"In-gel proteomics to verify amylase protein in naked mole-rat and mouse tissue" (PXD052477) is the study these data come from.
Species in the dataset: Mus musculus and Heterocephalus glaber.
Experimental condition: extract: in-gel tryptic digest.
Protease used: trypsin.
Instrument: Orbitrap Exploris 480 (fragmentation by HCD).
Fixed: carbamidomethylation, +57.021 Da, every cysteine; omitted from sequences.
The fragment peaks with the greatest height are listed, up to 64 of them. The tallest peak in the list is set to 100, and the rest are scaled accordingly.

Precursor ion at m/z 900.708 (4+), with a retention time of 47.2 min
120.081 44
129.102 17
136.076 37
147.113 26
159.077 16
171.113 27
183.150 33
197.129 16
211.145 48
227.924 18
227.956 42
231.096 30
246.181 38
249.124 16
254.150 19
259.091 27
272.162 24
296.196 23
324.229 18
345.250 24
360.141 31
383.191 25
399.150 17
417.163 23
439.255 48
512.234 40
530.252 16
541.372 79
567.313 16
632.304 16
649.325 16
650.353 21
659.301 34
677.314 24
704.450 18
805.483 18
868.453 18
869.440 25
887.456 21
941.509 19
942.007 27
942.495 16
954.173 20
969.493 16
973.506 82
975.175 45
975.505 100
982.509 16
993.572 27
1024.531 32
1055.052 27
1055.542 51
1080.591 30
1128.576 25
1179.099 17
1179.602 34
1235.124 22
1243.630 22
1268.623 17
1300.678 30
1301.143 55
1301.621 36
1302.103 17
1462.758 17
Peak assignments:
120.081	imm F
129.102	y(1)-H2O
136.076	imm Y
147.113	y(1)
159.077	int. GT
171.113	b(2)
183.150	int. PL-CO
197.129	int. PV
211.145	int. PL
231.096	int. TE
246.181	y(2)
249.124	int. TF
254.150	b(3)-H2O
259.091	int. EE
272.162	b(3)
296.196	int. PVV
324.229	int. PLI
345.250	y(3)
360.141	int. TEE
383.191	b(4)-H2O
417.163	int. GTEE
439.255	int. PLID
512.234	b(5)-H2O
530.252	b(5)
541.372	y(5)
567.313	int. PLIDQ
649.325	a(6)
659.301	b(6)-H2O
677.314	b(6)
805.483	y(7)
869.440	b(8)-H2O
887.456	b(8)
941.509	y(17)-CH4SO^2
942.007	y(17)-CH4SO^2 isotope
973.506	y(17)^2
975.175	y(25)^3
975.505	y(25)^3 isotope
993.572	y(9)
1055.052	y(18)^2
1080.591	y(10)
1128.576	y(19)^2
1179.099	y(20)^2
1179.602	y(20)^2 isotope
1243.630	b(11)
Leading candidate: LGTEEFPLIDQTFYPNHKEM[+15.9949]LSSTTYPVVVK 99%
Formula: C165H251N37O51S
Calculated monoisotopic mass: 3598.7905 Da
Matched intensity: 73%
Stretches of unproven order: L1-G2, P7-L8, I9-Q11, P15-L21, S23-T24, T25-Y26, P27-V28